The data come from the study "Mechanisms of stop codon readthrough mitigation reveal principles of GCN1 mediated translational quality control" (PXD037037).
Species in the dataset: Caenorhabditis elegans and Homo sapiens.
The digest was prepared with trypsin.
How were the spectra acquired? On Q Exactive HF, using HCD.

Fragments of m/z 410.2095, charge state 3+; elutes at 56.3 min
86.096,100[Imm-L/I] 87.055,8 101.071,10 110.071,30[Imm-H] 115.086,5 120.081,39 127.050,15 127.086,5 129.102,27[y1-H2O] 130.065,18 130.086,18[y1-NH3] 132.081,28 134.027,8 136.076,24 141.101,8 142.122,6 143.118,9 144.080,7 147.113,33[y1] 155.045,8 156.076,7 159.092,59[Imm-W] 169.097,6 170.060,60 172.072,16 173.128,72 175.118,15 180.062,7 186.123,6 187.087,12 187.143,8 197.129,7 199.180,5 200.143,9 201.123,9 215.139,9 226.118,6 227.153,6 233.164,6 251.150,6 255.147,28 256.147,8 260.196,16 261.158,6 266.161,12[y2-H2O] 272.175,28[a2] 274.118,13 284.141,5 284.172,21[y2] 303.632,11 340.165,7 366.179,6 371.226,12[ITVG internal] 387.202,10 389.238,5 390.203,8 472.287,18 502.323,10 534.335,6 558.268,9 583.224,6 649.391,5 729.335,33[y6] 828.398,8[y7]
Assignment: WITVGN(+0.98)C(+57.02)LHK - toss-up, 55%
Neutral mass: 1227.607 Da